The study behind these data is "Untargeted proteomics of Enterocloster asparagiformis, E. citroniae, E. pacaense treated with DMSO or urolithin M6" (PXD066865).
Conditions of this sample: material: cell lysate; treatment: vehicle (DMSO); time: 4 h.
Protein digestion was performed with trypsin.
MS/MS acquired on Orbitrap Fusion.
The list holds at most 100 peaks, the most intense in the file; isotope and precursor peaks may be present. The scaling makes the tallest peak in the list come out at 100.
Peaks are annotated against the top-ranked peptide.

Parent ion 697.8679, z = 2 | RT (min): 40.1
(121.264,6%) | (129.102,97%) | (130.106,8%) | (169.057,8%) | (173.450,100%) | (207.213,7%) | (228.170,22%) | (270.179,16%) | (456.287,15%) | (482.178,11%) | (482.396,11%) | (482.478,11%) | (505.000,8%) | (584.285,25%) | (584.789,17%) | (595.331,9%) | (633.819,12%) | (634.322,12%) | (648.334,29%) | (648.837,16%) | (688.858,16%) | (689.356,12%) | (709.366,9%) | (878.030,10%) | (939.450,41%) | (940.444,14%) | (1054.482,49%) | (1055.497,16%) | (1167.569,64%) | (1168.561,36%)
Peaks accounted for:
* 595.331 = y4
* 709.366 = y5
* 939.450 = y7
* 1054.482 = y8
* 1167.569 = y9
* 584.285 = y9²⁺
* 648.334 = y10²⁺
* 228.170 = b2
* 456.287 = b4
* 129.102 = y1-H2O
* 688.858 = parent-H2O²⁺
* 130.106 = y1-H2O+i
* 584.789 = y9²⁺+i
* 648.837 = y10²⁺+i
* 689.356 = parent-H2O²⁺+i
First choice: VKLDTENYREK
Estimated confidence: very high
Other candidates: none found
Modifications: none | Chemical formula: C60H99N17O21 | Theoretical neutral mass: 1393.7201 Da | Mass error: +0.8 ppm | Explained intensity: 61% | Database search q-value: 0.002 | Protein match: RNA-binding protein KhpB (khpB, C0CT08) | Taxon: [Clostridium] asparagiforme | Precursor neutral mass: 1393.721 Da